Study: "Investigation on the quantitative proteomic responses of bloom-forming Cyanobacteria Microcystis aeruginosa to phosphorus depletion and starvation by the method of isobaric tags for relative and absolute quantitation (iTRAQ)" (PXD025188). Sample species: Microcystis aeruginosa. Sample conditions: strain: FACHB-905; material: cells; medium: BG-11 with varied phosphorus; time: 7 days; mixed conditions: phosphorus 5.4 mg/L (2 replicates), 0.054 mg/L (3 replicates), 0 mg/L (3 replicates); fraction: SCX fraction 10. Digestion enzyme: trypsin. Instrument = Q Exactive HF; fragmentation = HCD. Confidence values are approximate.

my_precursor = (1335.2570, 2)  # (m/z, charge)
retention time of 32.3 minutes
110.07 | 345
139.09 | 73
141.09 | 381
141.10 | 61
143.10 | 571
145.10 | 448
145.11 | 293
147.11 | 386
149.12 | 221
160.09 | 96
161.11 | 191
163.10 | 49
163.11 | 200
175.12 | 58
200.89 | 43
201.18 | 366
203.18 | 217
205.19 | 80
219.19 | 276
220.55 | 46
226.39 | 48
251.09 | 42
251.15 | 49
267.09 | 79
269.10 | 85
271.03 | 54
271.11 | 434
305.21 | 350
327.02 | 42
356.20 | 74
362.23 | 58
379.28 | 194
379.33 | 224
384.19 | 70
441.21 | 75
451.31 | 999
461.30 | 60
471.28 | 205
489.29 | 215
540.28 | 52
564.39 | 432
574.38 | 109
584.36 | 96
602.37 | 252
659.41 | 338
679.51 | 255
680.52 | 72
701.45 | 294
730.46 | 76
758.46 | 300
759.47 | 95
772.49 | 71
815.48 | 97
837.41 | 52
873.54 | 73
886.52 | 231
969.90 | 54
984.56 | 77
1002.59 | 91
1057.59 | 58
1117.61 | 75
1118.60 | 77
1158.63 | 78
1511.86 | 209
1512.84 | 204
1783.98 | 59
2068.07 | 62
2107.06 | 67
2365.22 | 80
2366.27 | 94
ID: [iTRAQ8plex]-PSLGVGAGNTPALIDETAHIK[iTRAQ8plex] (almost certain)
Modifications: an iTRAQ 8-plex tag on the N-terminus and an iTRAQ 8-plex tag on K21; Formula: C104[13C]14H197N31[15N]2O36; Calculated monoisotopic mass: 2668.5009 Da; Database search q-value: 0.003; Source protein: Aldehyde-alcohol dehydrogenase (MAE_49340, B0JW13); Location: 208-228; Organism: Microcystis aeruginosa; Order not fixed by the main ion series: P1-S2, G8-N9, P11-I14
Peak identities:
451.31  y1+
564.39  y2+
701.45  y3+
772.49  y4+
873.54  y5+
1002.59  y6+
1117.61  y7+
1511.86  y11+
1783.98  y14+
2068.07  y18+
489.29  b2+
602.37  b3+
659.41  b4+
758.46  b5+
815.48  b6+
886.52  b7+
1057.59  b9+
1158.63  b10+
984.56  y6-H2O+
471.28  b2-H2O+
584.36  b3-H2O+
461.30  a2+
574.38  a3+
110.07  imm H
305.21  tag ion
1118.60  y7+ isotope